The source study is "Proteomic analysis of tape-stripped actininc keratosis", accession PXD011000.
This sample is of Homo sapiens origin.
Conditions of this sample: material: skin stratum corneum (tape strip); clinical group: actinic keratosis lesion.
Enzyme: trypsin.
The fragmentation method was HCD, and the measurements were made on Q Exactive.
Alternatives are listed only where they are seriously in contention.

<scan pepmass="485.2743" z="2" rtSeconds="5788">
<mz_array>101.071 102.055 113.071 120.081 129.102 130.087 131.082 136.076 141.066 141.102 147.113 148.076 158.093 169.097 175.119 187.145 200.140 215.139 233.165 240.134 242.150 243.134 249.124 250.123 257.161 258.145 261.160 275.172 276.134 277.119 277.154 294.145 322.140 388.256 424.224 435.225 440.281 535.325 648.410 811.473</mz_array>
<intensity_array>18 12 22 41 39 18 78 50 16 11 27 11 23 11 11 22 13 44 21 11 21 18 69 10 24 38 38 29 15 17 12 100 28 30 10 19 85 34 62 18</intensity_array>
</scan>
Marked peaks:
  147.11 y1 +K
  275.17 y2 +Q
  388.26 y3 +L
  535.33 y4 +F
  648.41 y5 +L
  811.47 y6 +Y
  322.14 b2 +[Carbamidomethyl]-TY
  435.23 b3 +L
  129.10 y1-H2O
  130.09 y1-NH3
  257.16 y2-H2O
  258.15 y2-NH3
  131.08 a1
  294.15 a2
  233.17 internal LF-CO
  242.15 internal LQ
  261.16 internal LF
  277.15 internal YL
  424.22 internal YLF
  101.07 Imm-Q
  120.08 Imm-F
  136.08 Imm-Y
Sequence: [Carbamidomethyl]-TYLFLQK 85%; else another sequence or form 15%
Mods: carbamidomethylation on the N-terminus
Molecular formula: C47H72N10O12
Monoisotopic mass: 968.5331 Da
Error: +1.0 ppm
Matched intensity: 64%
Bond coverage: 6 of 6
Source protein: Serpin B13 (SERPINB13, Q9UIV8)
Location: 113-119
Species: Homo sapiens
Precursor neutral mass: 968.534 Da